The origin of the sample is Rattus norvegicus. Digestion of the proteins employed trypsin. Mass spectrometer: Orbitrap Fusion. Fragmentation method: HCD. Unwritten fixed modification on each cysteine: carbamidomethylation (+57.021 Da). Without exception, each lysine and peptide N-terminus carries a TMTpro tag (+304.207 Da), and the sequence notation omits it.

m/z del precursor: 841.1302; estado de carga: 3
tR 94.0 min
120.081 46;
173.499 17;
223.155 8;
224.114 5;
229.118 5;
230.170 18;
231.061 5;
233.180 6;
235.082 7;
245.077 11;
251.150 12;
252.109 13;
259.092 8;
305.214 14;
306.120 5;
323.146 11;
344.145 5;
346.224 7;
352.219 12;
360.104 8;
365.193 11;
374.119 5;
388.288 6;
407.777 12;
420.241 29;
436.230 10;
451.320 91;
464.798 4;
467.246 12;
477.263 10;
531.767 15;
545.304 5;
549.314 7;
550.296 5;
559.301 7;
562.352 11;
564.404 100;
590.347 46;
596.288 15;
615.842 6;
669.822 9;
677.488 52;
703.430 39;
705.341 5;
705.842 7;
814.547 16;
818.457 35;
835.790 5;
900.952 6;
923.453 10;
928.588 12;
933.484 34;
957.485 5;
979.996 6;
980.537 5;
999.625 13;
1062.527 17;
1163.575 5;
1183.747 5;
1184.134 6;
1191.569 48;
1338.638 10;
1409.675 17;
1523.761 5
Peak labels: 451.320 (y(1)), 564.404 (y(2)), 677.488 (y(3)), 814.547 (y(4)), 407.777 (y(4)²⁺), 928.588 (y(5)), 464.798 (y(5)²⁺), 999.625 (y(6)), 1183.747 (y(8)), 420.241 (b(1)), 477.263 (b(2)), 590.347 (b(3)), 703.430 (b(4)), 818.457 (b(5)), 933.484 (b(6)), 1062.527 (b(7)), 1191.569 (b(8)), 1338.638 (b(9)), 1409.675 (b(10)), 562.352 (a(3)), 1163.575 (a(8)), 223.155 (int HL-CO), 224.114 (int NH-CO), 229.118 (int LD), 231.061 (int DD), 245.077 (int DE), 251.150 (int HL), 252.109 (int NH), 259.092 (int EE), 323.146 (int ANH), 344.145 (int LDD), 360.104 (int DDE), 365.193 (int NHL), 374.119 (int DEE), 436.230 (int LANH), 120.081 (immonium F), 305.214 (tag ion)
Rank 1: DGLLDDEEFALANHLIK
Reliability: secure
Calculated monoisotopic mass: 2520.3721 Da | Protein's organism: Rattus norvegicus | Measured neutral mass: 2520.369 Da | Residues whose order the peaks leave open: none